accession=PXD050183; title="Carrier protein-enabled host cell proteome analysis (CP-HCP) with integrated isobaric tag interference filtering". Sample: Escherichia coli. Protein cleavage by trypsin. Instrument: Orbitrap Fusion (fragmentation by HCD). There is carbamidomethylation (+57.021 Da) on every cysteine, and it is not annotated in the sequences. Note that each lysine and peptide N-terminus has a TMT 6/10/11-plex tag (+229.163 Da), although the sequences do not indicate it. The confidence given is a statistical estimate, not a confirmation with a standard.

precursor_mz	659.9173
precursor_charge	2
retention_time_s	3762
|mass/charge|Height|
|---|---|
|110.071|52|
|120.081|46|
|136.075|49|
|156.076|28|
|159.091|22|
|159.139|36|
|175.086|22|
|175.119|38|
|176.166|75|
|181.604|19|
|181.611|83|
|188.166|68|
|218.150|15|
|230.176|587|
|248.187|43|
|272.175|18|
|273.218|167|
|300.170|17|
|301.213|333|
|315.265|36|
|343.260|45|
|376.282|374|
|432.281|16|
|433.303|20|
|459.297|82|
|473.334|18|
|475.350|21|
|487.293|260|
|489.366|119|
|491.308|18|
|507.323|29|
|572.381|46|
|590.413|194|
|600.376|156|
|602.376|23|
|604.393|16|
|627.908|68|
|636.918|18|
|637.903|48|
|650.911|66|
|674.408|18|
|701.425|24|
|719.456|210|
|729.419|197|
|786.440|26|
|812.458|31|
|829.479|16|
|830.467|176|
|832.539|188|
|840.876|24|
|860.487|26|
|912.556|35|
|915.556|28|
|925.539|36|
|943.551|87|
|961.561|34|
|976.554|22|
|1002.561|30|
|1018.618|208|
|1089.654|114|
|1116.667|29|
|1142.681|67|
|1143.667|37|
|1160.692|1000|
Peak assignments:
376.282 y(1)
489.366 y(2)
590.413 y(3)
719.456 y(4)
832.539 y(5)
1018.618 y(6)
301.213 b(1)
487.293 b(2)
600.376 b(3)
729.419 b(4)
830.467 b(5)
943.551 b(6)
812.458 b(5)-H2O
925.539 b(6)-H2O
273.218 a(1)
459.297 a(2)
572.381 a(3)
701.425 a(4)
915.556 a(6)
650.911 precursor-H2O²⁺
272.175 int. WL-CO
300.170 int. WL
159.091 W immonium
Putative peptide: AWLETLK - secure, 99%
Modifications: only the fixed ones
Mass error: +10.5 ppm
Bond coverage: 6 of 6
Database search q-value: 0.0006
Organism: Escherichia coli
Neutral mass: 1317.820 Da
Order taken from the database: none